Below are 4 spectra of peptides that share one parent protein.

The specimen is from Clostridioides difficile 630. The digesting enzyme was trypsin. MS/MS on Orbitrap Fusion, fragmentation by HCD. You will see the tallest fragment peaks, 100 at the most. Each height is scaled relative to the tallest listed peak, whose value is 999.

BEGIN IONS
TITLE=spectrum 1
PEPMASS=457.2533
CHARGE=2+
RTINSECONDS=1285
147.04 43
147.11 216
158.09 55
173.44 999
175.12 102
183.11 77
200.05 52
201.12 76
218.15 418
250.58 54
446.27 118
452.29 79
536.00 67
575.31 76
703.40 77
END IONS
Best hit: (-17.03)-QVKIEDAK (firm, 99%)
Assigned peaks: {"y1 +K": 147.11, "y2 +A": 218.15, "y5 +IED": 575.31, "y6 +K": 703.40, "b4": 452.29, "y2-NH3": 201.12, "a2": 183.11}

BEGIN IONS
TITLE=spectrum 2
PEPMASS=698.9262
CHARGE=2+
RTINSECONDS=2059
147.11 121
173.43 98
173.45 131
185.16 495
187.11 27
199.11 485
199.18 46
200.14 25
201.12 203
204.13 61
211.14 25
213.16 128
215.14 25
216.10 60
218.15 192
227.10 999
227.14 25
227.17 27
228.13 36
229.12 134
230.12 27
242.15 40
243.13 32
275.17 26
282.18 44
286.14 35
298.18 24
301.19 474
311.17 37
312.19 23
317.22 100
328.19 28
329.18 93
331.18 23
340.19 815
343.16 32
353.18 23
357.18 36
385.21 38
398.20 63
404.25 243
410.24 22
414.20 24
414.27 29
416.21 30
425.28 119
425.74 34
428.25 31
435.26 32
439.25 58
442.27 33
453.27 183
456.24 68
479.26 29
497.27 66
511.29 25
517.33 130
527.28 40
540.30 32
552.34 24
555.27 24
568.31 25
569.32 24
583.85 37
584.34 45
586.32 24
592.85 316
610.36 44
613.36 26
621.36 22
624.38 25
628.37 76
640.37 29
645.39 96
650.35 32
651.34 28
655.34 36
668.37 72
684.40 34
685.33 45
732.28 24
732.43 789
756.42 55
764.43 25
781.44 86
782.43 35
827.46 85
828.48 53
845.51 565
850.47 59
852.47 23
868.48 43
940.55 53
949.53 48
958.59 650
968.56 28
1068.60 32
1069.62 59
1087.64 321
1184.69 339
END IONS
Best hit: VLPELISQLSVAK (firm, 99%)
Assigned peaks: {"y1 +K": 147.11, "y2 +A": 218.15, "y3 +V": 317.22, "y4 +S": 404.25, "y5 +L": 517.33, "y6 +Q": 645.39, "y7 +S": 732.43, "y8 +I": 845.51, "y9 +L": 958.59, "y10 +E": 1087.64, "y11 +P": 1184.69, "y11 2+": 592.85, "b2 +VL": 213.16, "b4 +PE": 439.25, "b5 +L": 552.34, "y2-H2O": 200.14, "y2-NH3": 201.12, "y6-NH3": 628.37, "y8-NH3": 828.48, "y10-H2O": 1069.62, "y11-H2O 2+": 583.85, "a2": 185.16, "SV internal": 187.11, "PE-CO internal": 199.11, "LI-CO internal": 199.18, "LP internal": 211.14, "EL-CO internal": 215.14, "SQ internal": 216.10, "PE internal": 227.10, "LI internal": 227.17, "QL internal": 242.15, "EL internal": 243.13, "ISQ-H2O internal": 311.17, "ISQ internal": 329.18, "LPE internal": 340.19, "SQLS internal": 416.21, "QLSV internal": 428.25, "LISQ internal": 442.27, "LPEL internal": 453.27, "y11-H2O 2+ isotope": 584.34}
Likely interfering peptide: DIVGAIAGEVGIPGK (2+), giving y2 204.13, b2 229.12, y3 301.19, b3 328.19, b4 385.21, y4 414.27, b7 640.37, y8 756.42, y9 827.46, y12 1068.60

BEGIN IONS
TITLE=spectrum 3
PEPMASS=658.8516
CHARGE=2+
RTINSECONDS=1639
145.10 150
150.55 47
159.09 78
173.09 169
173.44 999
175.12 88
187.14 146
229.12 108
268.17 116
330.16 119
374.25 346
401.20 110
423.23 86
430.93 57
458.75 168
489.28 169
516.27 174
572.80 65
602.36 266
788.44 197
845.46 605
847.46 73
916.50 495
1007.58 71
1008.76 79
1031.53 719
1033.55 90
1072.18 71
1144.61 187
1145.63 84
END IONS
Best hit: ATIDAGWLDKAR (firm, 99%)
Assigned peaks: {"y1 +R": 175.12, "y3 +KA": 374.25, "y4 +D": 489.28, "y5 +L": 602.36, "y6 +W": 788.44, "y7 +G": 845.46, "y7 2+": 423.23, "y8 +A": 916.50, "y8 2+": 458.75, "y9 +D": 1031.53, "y9 2+": 516.27, "y10 +I": 1144.61, "y10 2+": 572.80, "b2 +AT": 173.09, "b4 +ID": 401.20, "b3-H2O": 268.17, "a2": 145.10, "ID internal": 229.12, "TID internal": 330.16, "imm(W)": 159.09}

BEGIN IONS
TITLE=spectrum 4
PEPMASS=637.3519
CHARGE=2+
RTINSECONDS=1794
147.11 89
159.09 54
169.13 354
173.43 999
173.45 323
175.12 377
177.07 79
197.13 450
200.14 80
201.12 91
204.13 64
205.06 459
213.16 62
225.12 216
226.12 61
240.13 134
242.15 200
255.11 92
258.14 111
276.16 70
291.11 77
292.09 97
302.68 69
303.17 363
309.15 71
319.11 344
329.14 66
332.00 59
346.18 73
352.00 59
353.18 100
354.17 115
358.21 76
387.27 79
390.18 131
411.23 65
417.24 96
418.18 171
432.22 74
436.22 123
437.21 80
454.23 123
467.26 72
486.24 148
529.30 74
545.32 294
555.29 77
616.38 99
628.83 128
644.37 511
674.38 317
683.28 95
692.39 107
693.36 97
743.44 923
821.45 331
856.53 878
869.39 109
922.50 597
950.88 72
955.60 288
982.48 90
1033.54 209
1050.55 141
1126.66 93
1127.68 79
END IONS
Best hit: M(+15.99)GNVLVVIEQR (firm, 99%)
Assigned peaks: {"y1 +R": 175.12, "y2 +Q": 303.17, "y3 +E": 432.22, "y5 +VI": 644.37, "y6 +V": 743.44, "y7 +L": 856.53, "y8 +V": 955.60, "y10 +GN": 1126.66, "b2 +M(+15.99)G": 205.06, "b3 +N": 319.11, "b4 +V": 418.18, "b3-CH4SO": 255.11, "b5-CH4SO": 467.26, "a2": 177.07, "a3": 291.11, "a4": 390.18, "p-NH3 2+": 628.83}

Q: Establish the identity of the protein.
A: Electron transfer flavoprotein subunit alpha (etfA3, Q18AQ5).

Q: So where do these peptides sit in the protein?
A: MGNVLVVIEQR (1-11), QVKIEDAK (203-210), ATIDAGWLDKAR (244-255), VLPELISQLSVAK (316-328).

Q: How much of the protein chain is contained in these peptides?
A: The coverage comes to 44 of 336 residues, or 13%.